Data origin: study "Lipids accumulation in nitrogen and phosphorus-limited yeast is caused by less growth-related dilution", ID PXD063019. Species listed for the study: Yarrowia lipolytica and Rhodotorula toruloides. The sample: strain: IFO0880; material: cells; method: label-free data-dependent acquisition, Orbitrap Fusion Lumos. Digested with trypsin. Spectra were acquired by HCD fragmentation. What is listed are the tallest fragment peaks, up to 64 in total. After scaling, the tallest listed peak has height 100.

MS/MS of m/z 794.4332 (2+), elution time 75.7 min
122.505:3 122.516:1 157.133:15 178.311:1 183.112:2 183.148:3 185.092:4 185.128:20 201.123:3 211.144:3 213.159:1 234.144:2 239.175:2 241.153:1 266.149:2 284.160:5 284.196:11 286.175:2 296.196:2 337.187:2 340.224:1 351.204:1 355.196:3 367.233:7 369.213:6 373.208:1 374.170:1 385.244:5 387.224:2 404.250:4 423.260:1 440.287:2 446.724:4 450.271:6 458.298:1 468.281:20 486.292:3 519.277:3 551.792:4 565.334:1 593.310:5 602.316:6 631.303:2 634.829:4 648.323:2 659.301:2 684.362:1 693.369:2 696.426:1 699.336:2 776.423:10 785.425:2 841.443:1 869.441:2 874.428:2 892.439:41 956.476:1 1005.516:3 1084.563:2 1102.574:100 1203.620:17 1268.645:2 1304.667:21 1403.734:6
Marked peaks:
  157.133 a2
  183.112 int. VT-H2O
  183.148 int. PI-CO
  185.128 b2
  201.123 int. VT
  211.144 int. PI
  213.159 int. IV
  234.144 y2
  284.196 b3
  367.233 b4-H2O
  374.170 int. PFE
  385.244 b4
  387.224 y4-NH3
  404.250 y4
  446.724 y8 2+
  458.298 a5
  468.281 b5-H2O
  486.292 b5
  519.277 y5
  551.792 y10 2+
  565.334 b6-H2O
  593.310 y11-H2O 2+
  602.316 y11 2+
  648.323 y6
  659.301 int. PFEDGL
  693.369 y13-H2O 2+
  696.426 b7
  699.336 int. PIPFED
  785.425 parent-H2O 2+
  874.428 y8-H2O
  892.439 y8
  1005.516 y9
  1084.563 y10-H2O
  1102.574 y10
  1203.620 y11
  1304.667 y12
  1403.734 y13
Best hit: AIVTTPIPFEDGLSK
Conf.: 0.99
Alternatives: -
Modifications: none
Chemical formula: C73H118N16O23
Monoisotopic mass: 1586.8556 Da
Share of listed intensity explained: 82%
Bonds covered: 10 of 14
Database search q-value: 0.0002
Termini: one end was not made by the enzyme
Residues the ladder does not order: A1-I2, P8-F9, G12-L13, S14-K15